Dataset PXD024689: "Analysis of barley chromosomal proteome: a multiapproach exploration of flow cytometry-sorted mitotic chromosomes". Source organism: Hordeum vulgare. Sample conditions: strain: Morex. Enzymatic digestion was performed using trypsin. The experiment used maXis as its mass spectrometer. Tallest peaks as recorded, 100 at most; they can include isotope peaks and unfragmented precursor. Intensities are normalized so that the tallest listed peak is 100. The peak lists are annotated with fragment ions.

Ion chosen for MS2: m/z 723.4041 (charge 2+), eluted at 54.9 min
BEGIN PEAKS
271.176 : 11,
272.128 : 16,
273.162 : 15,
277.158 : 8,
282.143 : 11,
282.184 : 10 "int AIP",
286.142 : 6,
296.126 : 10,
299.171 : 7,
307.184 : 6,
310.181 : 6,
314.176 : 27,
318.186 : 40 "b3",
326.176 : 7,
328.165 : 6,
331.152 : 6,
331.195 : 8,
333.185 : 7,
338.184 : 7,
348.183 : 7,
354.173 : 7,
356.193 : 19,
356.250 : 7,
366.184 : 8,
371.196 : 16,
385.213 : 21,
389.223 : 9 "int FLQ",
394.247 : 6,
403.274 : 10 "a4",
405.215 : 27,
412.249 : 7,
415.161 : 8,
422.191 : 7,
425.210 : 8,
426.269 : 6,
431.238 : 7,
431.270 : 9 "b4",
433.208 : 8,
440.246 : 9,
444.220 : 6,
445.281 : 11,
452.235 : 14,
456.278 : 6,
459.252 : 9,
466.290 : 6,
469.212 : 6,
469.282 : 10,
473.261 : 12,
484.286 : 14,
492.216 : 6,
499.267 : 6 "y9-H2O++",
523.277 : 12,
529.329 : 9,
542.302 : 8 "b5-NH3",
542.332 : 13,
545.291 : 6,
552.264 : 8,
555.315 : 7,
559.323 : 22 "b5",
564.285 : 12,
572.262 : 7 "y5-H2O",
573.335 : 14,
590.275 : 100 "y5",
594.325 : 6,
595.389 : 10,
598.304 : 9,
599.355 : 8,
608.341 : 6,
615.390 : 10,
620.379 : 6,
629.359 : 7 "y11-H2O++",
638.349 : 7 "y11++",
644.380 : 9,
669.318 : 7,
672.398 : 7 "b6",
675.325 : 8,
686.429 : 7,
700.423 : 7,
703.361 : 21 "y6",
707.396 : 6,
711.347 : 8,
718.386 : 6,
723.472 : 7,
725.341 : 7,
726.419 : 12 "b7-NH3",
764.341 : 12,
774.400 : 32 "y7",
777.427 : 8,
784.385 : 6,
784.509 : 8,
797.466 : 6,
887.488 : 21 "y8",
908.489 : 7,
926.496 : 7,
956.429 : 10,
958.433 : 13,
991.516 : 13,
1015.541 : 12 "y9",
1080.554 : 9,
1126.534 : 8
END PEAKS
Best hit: VAFLQLAIPTGC(+57.02)R
Probability: 0.99
Modified residues: carbamidomethylation on C12
Chemical formula: C65H108N18O17S
Error: +5.2 ppm
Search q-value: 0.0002
Order not shown by the fragments: V1-A2, P9-R13